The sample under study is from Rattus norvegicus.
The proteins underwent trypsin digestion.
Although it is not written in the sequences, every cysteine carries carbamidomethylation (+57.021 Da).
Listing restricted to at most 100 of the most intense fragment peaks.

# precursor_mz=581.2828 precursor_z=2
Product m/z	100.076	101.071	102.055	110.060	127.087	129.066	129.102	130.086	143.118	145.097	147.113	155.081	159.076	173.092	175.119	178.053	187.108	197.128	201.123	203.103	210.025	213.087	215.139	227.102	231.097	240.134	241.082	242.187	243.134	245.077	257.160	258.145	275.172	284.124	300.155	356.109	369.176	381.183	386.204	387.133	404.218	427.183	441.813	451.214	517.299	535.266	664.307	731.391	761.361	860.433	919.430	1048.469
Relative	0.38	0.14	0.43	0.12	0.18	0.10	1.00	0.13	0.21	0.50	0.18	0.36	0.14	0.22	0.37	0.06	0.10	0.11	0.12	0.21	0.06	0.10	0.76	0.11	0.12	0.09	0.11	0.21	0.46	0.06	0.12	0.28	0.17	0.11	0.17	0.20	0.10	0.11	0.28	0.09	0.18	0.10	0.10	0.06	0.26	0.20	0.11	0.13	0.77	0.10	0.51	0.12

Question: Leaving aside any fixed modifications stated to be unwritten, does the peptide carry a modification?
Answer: Yes, the peptide is modified: deamidation on Q2.

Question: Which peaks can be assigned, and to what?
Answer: 175.119 y1 +R; 535.266 y4 +CSL; 664.307 y5 +E; 761.361 y6 +P; 381.183 y6 2+; 919.430 y8 +GT; 1048.469 y9 +Q[+0.9840]; 243.134 b2 +LQ[+0.9840]; 300.155 b3 +G; 451.214 y8-H2O 2+; 215.139 a2; 387.133 internal PEC; 102.055 E immonium

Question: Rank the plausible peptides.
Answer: LQ[+0.9840]GTPECSLR - secure, 98%

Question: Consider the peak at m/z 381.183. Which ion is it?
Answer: mz=381.183; ion=y6 2+; description=the last 6 residues (PECSLR), charge 2+

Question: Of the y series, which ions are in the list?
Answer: y1, y4, y5, y6, y8 and y9.